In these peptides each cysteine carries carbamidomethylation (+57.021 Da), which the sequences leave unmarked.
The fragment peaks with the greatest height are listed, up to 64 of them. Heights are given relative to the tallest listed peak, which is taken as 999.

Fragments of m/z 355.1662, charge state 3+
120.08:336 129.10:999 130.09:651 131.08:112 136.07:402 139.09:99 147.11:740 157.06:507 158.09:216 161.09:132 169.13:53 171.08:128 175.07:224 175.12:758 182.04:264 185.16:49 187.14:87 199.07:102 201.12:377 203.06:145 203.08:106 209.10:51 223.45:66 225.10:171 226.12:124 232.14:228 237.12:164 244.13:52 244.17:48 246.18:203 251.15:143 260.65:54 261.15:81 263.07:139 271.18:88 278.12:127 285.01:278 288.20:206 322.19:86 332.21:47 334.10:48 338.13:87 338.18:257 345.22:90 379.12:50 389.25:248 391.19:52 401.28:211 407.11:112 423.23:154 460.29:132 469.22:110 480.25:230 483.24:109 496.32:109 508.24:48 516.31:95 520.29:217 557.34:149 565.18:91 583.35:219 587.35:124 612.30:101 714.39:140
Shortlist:
1. SDM(ox)MSHLVK: high
2. SDMM(ox)SHLVK: very low
Mods: oxidation on M3
Chemical formula: C43H74N12O15S2
Monoisotopic mass: 1062.4838 Da
Taxon: Mus musculus
Residues whose order the peaks leave open: S1-D2, H6-L7
Interpreted peaks, taking the likeliest candidate: 129.10 -> y1-H2O+; 130.09 -> y1-NH3+; 147.11 -> y1+; 175.07 -> a2+; 203.06 -> b2+; 246.18 -> y2+; 338.18 -> internal SHL; 496.32 -> y4+; 583.35 -> y5+; 714.39 -> y6+

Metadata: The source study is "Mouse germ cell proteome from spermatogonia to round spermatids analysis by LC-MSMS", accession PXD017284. The sample was obtained from Mus musculus. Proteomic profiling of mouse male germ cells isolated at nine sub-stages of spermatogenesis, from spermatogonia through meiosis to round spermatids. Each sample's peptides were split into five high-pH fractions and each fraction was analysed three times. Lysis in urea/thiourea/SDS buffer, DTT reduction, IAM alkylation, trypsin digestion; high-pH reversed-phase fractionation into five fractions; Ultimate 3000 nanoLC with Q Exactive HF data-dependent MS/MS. Conditions of this sample: material: male germ cells; fraction: fraction 2. The proteins had been digested by trypsin. Fragmentation: HCD; instrument: Q Exactive HF.